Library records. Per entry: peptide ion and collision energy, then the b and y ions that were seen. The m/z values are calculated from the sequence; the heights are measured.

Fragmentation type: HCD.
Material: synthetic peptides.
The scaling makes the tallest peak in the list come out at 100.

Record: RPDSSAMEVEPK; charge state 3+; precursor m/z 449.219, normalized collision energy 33
244.166 100.0 [y2]
614.289 68.3 [b6]
543.252 36.6 [b5]
601.319 36.4 [y5]
147.113 36.1 [y1]
472.277 24.8 [y4]
732.360 17.6 [y6]
369.188 16.9 [b3]
745.330 12.7 [b7]
456.220 9.6 [b4]
373.208 6.5 [y3]
254.161 6.1 [b2]
874.372 5.6 [b8]
803.397 3.7 [y7]
366.683 3.2 [y6++]
187.108 2.6 [y3++]

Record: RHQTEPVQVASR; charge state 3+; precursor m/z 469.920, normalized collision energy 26
560.315 100.0 [y5]
375.188 99.0 [b6++]
652.316 77.5 [b5]
378.722 63.5 [y7++]
756.436 58.1 [y7]
432.257 53.7 [y4]
326.662 51.9 [b5++]
333.188 33.6 [y3]
488.752 27.0 [b8++]
424.722 23.4 [b7++]
848.437 23.2 [b7]
659.383 17.1 [y6]
262.140 15.7 [b4++]
538.286 13.3 [b9++]
294.167 10.5 [b2]
523.274 10.0 [b4]
211.617 9.1 [b3++]
175.119 8.8 [y1]
422.226 8.4 [b3]

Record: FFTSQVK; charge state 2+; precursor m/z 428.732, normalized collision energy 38
562.320 100.0 [y5]
246.181 64.1 [y2]
461.272 51.1 [y4]
147.113 36.3 [y1]
709.388 32.7 [y6]
374.240 13.6 [y3]
295.144 9.4 [b2]

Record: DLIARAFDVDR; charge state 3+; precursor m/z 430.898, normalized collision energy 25
531.788 100.0 [y9++]
475.246 38.7 [y8++]
229.118 9.1 [b2]
389.214 4.7 [y3]
175.119 4.2 [y1]
504.241 2.5 [y4]
439.728 1.8 [y7++]
722.347 1.1 [y6]
588.330 0.7 [y10++]
290.146 0.7 [y2]
651.310 0.7 [y5]
342.202 0.5 [b3]
640.378 0.5 [b6]
902.473 0.3 [b8]
569.341 0.2 [b5]
787.446 0.2 [b7]
451.740 0.1 [b8++]
252.624 0.1 [y4++]
320.692 0.1 [b6++]
326.158 0.1 [y5++]
195.111 0.1 [y3++]

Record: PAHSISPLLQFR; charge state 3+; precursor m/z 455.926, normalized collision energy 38
563.330 100.0 [y4]
450.246 57.6 [y3]
175.119 40.2 [y1]
676.414 37.1 [y5]
593.304 26.2 [b6]
393.188 24.4 [b4]
773.467 23.9 [y6]
322.187 22.1 [y2]
345.682 21.0 [b7++]
306.156 19.2 [b3]
297.156 9.0 [b6++]
387.237 6.4 [y6++]
506.272 5.6 [b5]
860.499 4.9 [y7]
803.441 3.7 [b8]
169.097 3.3 [b2]
197.098 2.5 [b4++]
690.357 2.0 [b7]
253.640 1.8 [b5++]
153.582 1.4 [b3++]
599.341 1.1 [y10++]